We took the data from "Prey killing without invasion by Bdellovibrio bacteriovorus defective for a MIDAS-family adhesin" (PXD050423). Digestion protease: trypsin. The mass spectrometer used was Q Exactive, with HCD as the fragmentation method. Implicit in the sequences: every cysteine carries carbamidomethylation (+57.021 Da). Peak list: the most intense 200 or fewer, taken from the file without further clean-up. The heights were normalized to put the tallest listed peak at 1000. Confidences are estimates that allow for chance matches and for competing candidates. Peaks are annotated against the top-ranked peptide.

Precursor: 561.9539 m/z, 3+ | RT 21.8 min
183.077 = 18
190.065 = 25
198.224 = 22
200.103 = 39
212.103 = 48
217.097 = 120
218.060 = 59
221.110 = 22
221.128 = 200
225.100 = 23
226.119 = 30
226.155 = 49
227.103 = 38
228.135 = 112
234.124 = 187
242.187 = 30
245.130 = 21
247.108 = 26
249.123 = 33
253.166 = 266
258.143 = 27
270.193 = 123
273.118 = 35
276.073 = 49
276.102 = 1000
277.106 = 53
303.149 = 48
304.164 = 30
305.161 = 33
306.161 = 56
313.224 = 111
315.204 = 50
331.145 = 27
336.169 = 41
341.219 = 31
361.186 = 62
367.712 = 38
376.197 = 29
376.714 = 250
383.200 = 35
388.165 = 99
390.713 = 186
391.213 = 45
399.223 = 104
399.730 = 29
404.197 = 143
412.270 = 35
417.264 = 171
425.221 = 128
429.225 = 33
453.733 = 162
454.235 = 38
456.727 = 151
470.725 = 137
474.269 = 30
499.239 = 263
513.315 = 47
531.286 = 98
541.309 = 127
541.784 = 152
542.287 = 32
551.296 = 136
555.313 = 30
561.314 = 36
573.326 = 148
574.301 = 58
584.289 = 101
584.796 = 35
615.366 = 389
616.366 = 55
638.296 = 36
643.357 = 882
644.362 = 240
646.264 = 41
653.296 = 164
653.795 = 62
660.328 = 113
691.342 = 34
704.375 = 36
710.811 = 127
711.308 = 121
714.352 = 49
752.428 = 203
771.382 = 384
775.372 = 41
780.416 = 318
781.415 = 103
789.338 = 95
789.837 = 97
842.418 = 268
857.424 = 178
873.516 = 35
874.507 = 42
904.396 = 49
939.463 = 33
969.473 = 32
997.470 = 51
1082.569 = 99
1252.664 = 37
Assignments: 276.102 is y(2) | 404.197 is y(3) | 574.301 is y(5) | 270.193 is b(2) | 417.264 is b(3) | 643.357 is b(5) | 780.416 is b(6) | 390.713 is b(6)(2+) | 470.725 is b(7)(2+) | 997.470 is b(8) | 499.239 is b(8)(2+) | 584.289 is b(10)(2+) | 253.166 is b(2)-NH3 | 615.366 is a(5) | 969.473 is a(8) | 228.135 is int. GIG | 331.145 is int. CGI | 341.219 is int. GIGI | 388.165 is int. CGIG | 277.106 is y(2) iso1 | 391.213 is b(6)(2+) iso1 | 584.796 is b(10)(2+) iso1 | 616.366 is a(5) iso1 | 644.362 is b(5) iso1 | 781.415 is b(6) iso1
Peptide: IRFPEHCGIGIKPC
Reliability: confident
Elemental formula: C74H118N22O19S2 | Theoretical neutral mass: 1682.8385 Da | Precursor error: +0.8 ppm | Precursor neutral mass: 1682.840 Da | Termini: one end was not made by the enzyme